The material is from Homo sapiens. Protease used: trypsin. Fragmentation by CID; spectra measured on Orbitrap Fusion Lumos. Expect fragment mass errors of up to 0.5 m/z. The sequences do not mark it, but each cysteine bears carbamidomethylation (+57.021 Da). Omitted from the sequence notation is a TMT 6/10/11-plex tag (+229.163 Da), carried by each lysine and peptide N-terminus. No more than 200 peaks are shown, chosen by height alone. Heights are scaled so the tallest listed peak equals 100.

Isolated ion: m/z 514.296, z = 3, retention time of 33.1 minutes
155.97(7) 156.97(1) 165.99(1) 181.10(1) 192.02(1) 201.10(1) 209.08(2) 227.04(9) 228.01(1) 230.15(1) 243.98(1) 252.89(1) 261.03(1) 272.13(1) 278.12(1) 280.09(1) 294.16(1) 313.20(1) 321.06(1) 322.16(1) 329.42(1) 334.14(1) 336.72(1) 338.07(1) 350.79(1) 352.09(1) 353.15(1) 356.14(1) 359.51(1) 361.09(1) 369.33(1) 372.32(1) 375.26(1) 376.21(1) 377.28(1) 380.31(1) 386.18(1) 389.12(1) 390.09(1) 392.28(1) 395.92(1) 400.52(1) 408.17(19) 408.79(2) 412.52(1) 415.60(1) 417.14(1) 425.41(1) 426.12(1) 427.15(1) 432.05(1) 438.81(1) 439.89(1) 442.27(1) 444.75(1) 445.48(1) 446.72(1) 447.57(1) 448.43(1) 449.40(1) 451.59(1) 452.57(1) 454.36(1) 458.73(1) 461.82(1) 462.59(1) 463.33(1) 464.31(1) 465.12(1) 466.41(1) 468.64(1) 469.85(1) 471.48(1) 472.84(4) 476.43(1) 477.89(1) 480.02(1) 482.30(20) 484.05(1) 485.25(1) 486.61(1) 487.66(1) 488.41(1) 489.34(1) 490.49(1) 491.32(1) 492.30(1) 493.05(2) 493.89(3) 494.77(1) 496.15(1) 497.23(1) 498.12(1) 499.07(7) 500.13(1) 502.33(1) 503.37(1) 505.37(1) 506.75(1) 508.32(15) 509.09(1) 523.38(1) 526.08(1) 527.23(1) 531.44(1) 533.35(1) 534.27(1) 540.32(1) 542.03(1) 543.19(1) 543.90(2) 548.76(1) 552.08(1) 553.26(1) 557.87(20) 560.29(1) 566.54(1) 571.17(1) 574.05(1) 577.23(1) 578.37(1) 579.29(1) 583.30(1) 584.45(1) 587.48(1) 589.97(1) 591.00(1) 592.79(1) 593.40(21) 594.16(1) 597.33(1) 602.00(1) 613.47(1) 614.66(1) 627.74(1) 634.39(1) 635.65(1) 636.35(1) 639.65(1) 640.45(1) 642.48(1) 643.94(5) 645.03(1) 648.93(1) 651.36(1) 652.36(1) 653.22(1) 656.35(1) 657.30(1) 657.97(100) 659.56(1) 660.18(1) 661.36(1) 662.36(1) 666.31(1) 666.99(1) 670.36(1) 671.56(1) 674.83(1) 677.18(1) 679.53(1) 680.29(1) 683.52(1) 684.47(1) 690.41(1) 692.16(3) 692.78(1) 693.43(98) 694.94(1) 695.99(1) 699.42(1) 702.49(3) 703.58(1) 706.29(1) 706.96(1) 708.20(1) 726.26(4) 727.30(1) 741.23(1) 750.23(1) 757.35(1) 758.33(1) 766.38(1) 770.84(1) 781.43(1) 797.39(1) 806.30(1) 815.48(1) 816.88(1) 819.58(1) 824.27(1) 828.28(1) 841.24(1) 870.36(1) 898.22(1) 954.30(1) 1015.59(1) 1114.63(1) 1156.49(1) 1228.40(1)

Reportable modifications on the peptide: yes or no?
No, nothing to report.

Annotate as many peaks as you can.
y1 +H (155.97), y2 +A (227.04), y7 (726.26), b3++ +KLD (408.17), b4++ +E (472.84), b6++ +AV (557.87), b7++ +A (593.40), b8++ +E (657.97), b9++ +A (693.43), y2-H2O (209.08), y7 M+1 (727.30)

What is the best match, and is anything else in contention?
{"KLDEAVAEAH": 0.99}

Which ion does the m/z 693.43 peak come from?
Ion: b9++. m/z: 693.43. Corresponds to the first 9 residues (KLDEAVAEA), charge 2+.

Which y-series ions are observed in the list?
y1, y2 and y7.

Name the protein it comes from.
Adenosylhomocysteinase (AHCY, P23526), residues 389 to 398.

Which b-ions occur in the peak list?
b3, b4, b6, b7, b8 and b9.